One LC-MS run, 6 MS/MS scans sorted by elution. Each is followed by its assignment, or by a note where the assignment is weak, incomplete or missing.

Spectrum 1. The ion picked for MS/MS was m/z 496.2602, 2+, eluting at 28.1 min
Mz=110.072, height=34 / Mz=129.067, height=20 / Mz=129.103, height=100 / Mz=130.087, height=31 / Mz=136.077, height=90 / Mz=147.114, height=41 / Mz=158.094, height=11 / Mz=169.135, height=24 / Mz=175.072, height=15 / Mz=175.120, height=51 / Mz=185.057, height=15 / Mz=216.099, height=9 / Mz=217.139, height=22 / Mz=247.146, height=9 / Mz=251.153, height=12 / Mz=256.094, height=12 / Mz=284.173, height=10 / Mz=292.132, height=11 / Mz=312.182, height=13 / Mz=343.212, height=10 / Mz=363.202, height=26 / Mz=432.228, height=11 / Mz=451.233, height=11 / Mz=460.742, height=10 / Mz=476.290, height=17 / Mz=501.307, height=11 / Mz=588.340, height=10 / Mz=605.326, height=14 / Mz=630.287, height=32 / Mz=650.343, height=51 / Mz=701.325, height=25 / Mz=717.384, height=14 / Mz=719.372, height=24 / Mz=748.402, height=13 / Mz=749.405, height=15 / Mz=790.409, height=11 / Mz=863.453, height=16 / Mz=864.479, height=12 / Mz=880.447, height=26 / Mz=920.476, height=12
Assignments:
* 175.120 = y1 +R
* 312.182 = y2 +H
* 650.343 = y6
* 749.405 = y7 +V
* 863.453 = y9 +GG
* 432.228 = y9^2+
* 920.476 = y10 +G
* 460.742 = y10^2+
* 129.067 = b2 +AG
* 158.094 = a3
* 110.072 = imm. H
Rank 1: AGGGVD[-18.0106]GAIHR
Probability: 85%

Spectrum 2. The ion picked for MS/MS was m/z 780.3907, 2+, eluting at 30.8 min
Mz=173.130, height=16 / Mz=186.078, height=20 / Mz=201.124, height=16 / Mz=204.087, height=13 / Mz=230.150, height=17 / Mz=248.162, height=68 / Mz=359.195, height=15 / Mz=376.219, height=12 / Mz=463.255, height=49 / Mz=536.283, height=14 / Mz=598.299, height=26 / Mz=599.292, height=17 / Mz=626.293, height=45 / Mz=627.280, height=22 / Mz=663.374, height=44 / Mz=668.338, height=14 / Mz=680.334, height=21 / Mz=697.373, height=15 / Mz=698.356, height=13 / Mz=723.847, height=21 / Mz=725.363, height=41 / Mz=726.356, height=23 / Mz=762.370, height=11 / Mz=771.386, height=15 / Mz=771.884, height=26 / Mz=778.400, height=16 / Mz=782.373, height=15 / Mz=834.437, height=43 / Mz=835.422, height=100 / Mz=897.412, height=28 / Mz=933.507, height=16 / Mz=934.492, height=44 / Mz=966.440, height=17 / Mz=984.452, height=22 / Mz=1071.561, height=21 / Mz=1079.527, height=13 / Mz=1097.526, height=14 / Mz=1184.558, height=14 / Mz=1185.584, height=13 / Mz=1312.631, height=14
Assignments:
* 248.162 = y2 +TK
* 376.219 = y3 +Q
* 463.255 = y4 +S
* 663.374 = y6 +SI
* 778.400 = y7 +N[+0.9840]
* 835.422 = y8 +G
* 934.492 = y9 +V
* 1071.561 = y10 +H
* 536.283 = y10^2+
* 1185.584 = y11 +N
* 680.334 = y13^2+ +SS
* 723.847 = y14^2+ +S
* 201.124 = b2 +IS
* 626.293 = b6
* 725.363 = b7 +V
* 782.373 = b8 +G
* 897.412 = b9 +N[+0.9840]
* 984.452 = b10 +S
* 1097.526 = b11 +I
* 1184.558 = b12 +S
* 1312.631 = b13 +Q
* 230.150 = y2-H2O
* 359.195 = y3-NH3
* 966.440 = b10-H2O
* 1079.527 = b11-H2O
* 173.130 = a2
* 598.299 = a6
* 771.386 = p-H2O^2+
* 771.884 = p-NH3^2+
Rank 1: ISSSNHVGN[+0.9840]SISQTK
Probability: 99%

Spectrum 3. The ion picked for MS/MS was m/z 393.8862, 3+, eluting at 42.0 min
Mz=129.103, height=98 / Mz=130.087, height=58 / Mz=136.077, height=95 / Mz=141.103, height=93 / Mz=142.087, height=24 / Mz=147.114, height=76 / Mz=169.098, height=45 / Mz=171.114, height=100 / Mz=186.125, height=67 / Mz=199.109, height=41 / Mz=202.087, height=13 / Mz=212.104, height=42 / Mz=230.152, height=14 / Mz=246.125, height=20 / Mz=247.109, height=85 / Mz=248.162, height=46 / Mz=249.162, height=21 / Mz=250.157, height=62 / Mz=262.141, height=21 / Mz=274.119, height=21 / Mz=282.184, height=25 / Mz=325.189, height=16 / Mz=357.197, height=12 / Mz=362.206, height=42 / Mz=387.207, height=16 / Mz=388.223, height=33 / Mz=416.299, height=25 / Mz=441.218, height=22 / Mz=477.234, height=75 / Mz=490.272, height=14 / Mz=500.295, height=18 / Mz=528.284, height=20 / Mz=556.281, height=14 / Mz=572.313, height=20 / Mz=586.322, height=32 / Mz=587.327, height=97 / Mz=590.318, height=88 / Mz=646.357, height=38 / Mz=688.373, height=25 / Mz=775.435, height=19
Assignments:
* 147.114 = y1 +K
* 248.162 = y2 +T
* 362.206 = y3 +N
* 477.234 = y4 +D
* 590.318 = y5 +L
* 775.435 = y6 +K[+57.0215]
* 388.223 = y6^2+
* 129.103 = y1-H2O
* 130.087 = y1-NH3
* 230.152 = y2-H2O
* 274.119 = b2-H2O
* 387.207 = b3-H2O
* 528.284 = internal-K[+57.0215]LDN
* 136.077 = imm. Y
Rank 1: QYLK[+57.0215]LDNTK
Probability: 75%

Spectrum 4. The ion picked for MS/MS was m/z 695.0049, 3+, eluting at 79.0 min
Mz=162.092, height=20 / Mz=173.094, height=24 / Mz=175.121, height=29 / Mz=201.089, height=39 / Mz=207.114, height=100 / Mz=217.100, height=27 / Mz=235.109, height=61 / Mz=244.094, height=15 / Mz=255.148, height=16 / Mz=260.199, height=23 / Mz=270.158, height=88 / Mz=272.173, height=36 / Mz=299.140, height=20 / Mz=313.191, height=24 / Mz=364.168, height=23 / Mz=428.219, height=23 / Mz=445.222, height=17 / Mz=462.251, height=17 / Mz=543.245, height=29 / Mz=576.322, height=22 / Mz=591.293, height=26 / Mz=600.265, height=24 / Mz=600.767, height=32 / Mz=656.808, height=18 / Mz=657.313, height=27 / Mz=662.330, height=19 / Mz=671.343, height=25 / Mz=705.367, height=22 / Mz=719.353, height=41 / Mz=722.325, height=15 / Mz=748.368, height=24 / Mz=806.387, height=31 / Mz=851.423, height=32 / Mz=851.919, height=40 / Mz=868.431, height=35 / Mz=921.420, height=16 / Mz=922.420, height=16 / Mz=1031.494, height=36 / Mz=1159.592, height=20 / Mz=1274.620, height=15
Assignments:
* 260.199 = y2 +IK
* 576.322 = y5 +ANM
* 705.367 = y6 +E
* 868.431 = y7 +Y
* 1031.494 = y8 +Y
* 1159.592 = y9 +K
* 1274.620 = y10 +N[+0.9840]
* 851.423 = y14^2+
* 235.109 = b2 +FS
* 217.100 = b2-H2O
* 364.168 = b3-H2O
* 207.114 = a2
* 313.191 = internal-PSK
* 428.219 = internal-PSKD
* 543.245 = internal-PSKDN[+0.9840]
* 671.343 = internal-PSKDN[+0.9840]K
* 851.919 = y14^2+ iso1
Rank 1: FSFPSKDN[+0.9840]KYYEANMIK
Probability: 95%

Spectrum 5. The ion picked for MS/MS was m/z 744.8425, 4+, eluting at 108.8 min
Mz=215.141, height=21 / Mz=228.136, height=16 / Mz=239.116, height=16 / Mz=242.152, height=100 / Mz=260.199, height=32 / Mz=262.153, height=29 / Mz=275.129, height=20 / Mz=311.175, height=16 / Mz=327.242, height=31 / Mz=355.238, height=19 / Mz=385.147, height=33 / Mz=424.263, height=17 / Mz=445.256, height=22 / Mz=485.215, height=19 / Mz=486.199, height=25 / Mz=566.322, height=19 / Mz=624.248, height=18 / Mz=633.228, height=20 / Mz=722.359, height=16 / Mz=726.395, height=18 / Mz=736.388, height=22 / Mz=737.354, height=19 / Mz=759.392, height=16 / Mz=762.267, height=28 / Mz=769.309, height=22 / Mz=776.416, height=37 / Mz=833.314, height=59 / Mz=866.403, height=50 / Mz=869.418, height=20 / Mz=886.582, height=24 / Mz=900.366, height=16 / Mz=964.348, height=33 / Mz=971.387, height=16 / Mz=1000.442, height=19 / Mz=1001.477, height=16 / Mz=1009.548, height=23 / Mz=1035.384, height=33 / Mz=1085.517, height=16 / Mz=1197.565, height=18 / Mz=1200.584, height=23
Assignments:
* 385.147 = y3 +HND
* 486.199 = y4 +T
* 633.228 = y5 +M[+15.9949]
* 762.267 = y6 +E
* 833.314 = y7 +A
* 964.348 = y8 +M
* 1035.384 = y9 +A
* 242.152 = b3 +VAA
* 355.238 = b4 +I
* 776.416 = b15^2+
* 769.309 = y7-CH4SO
* 971.387 = y9-CH4SO
* 327.242 = a4
Rank 1: VAAIQSIFISHPTGEMMQAMAEM[+15.9949]THND
Probability: 90%

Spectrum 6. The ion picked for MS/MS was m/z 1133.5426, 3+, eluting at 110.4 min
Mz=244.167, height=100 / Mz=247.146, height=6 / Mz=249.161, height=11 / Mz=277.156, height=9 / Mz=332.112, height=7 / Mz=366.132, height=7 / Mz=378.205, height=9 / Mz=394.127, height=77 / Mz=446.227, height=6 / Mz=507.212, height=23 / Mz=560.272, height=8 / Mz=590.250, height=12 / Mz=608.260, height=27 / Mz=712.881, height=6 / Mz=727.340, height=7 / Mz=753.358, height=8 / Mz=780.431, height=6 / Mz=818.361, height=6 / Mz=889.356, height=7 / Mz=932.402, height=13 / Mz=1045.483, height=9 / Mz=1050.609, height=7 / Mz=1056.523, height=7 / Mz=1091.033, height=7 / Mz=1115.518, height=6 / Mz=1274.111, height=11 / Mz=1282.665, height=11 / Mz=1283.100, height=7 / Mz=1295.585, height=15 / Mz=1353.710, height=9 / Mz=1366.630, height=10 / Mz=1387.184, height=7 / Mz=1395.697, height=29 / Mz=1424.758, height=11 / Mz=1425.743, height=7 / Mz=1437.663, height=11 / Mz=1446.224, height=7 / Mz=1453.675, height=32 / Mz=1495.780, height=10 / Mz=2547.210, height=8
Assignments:
* 244.167 = y2 +PK
* 446.227 = y4 +SD
* 560.272 = y5 +N
* 818.361 = y7 +EE
* 932.402 = y8 +N
* 1045.483 = y9 +L
* 1295.585 = y11 +YS
* 1366.630 = y12 +A
* 1437.663 = y13 +A
* 1091.033 = y19^2+
* 394.127 = b3 +DDY
* 507.212 = b4 +L
* 608.260 = b5 +T
* 1387.184 = y25-H2O^2+
* 590.250 = b5-H2O
* 366.132 = a3
* 249.161 = internal-YL-CO
* 277.156 = internal-YL
* 378.205 = internal-YLT
Rank 1: DDYLTPEGLVDK[+42.0106]PELYAAAYSLNEENSDPK
Probability: 35%

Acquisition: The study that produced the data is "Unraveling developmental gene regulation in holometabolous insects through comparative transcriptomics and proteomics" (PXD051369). Sampled organism(s): Bombyx mori. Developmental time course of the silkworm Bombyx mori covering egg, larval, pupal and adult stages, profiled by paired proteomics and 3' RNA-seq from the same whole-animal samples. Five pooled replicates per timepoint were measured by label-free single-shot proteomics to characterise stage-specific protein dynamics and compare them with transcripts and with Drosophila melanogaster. Sample conditions: material: whole animal; time: egg, freshly laid (white); stage: egg. Digestion protease: trypsin. Tandem mass spectra were obtained on Orbitrap Exploris 480 by means of HCD fragmentation.